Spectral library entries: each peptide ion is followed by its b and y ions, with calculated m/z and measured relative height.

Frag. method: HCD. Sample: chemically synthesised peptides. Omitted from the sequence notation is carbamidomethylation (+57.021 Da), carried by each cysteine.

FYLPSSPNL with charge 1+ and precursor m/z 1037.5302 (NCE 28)
246.145(3.0) y2
311.139(19.0) b2
343.198(51.0) y3
424.223(9.0) b3
430.230(18.0) y4
517.262(1.0) y5
521.276(2.0) b4
608.308(1.0) b5
614.314(100.0) y6
695.340(8.0) b6
727.398(22.0) y7

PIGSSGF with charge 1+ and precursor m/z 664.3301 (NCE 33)
166.086(36.0) y1
211.144(90.0) b2
223.108(42.0) y2
268.166(100.0) b3
310.140(49.0) y3
355.198(63.0) b4
442.230(21.0) b5
454.193(37.0) y5
499.251(8.0) b6
567.277(32.0) y6

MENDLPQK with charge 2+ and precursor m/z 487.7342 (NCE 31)
147.113(11.0) y1
261.090(29.0) b2
275.171(4.0) y2
372.224(100.0) y3
375.133(3.0) b3
485.308(23.0) y4
490.160(8.0) b4
600.335(11.0) y5
603.244(3.0) b5
714.378(52.0) y6
843.421(38.0) y7

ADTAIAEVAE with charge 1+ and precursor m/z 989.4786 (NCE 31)
148.060(5.0) y1
219.098(11.0) y2
288.119(48.0) b3
318.166(7.0) y3
359.156(100.0) b4
472.240(65.0) b5
543.277(50.0) b6
672.320(63.0) b7
771.388(15.0) b8

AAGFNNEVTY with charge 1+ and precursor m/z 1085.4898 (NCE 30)
143.081(11.6) b2
200.103(34.8) b3
283.129(15.9) y2
347.171(23.2) b4
461.214(49.3) b5
575.257(31.9) b6
704.300(100.0) b7
803.368(26.1) b8

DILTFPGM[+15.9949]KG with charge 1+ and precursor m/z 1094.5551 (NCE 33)
204.134(5.4) y2
229.118(21.5) b2
342.202(14.0) b3
351.170(7.5) y3
408.191(6.5) y4
443.250(18.3) b4
505.244(100.0) y5
590.318(3.2) b5
652.312(15.1) y6
753.360(6.5) y7
866.444(2.1) y8

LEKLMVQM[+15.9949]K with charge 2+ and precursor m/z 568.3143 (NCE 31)
147.113(31.0) y1
243.134(38.0) b2
294.148(26.0) y2
371.229(18.0) b3
422.207(16.0) y3
447.251(94.0) y7²⁺
484.313(41.0) b4
511.772(27.0) y8²⁺
521.275(38.0) y4
615.353(13.0) b5
652.316(85.0) y5
765.400(100.0) y6
893.495(59.0) y7
1022.537(19.0) y8